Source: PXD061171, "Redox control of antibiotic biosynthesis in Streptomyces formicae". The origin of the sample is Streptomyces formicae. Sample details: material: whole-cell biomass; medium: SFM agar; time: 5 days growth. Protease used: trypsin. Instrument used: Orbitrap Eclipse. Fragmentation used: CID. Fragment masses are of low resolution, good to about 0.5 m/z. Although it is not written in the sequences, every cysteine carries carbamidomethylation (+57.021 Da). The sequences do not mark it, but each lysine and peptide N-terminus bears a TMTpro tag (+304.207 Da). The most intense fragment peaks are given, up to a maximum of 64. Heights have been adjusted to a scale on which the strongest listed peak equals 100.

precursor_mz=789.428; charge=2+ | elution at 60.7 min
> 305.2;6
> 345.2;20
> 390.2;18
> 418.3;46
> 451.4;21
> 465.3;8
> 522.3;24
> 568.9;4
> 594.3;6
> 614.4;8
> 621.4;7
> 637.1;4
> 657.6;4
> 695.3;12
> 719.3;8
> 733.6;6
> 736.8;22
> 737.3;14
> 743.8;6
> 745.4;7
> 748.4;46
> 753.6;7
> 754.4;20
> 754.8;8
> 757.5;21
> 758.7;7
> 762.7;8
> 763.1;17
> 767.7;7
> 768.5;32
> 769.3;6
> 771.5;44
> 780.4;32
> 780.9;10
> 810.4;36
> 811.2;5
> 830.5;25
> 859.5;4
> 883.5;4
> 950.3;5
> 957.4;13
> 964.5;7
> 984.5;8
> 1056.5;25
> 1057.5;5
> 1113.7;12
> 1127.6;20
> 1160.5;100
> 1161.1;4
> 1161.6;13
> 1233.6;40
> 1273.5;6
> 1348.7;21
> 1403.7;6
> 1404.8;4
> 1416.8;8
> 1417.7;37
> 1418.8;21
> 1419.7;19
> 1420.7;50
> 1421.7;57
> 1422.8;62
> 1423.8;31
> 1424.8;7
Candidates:
1. CETDFVAK, probability 0.99
Modified residues: only the fixed ones | Elemental formula: C57[13C]14H114N12[15N]4O21S | Share of listed intensity explained: 23% | Bond coverage: 7 of 7 | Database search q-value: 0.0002 | From protein: Elongation factor Ts (tsf, A0A291QGI1) | Organism: Streptomyces formicae | Precursor neutral mass: 1576.841 Da
Fragment ions:
y1	451.4
b1	465.3
y2	522.3
b2	594.3
y3	621.4
b3	695.3
y4	768.5
y4 iso1	769.3
prec-H2O^2+	780.4
b4	810.4
y5	883.5
b5	957.4
y6	984.5
b6	1056.5
b6 iso1	1057.5
y7	1113.7
b7	1127.6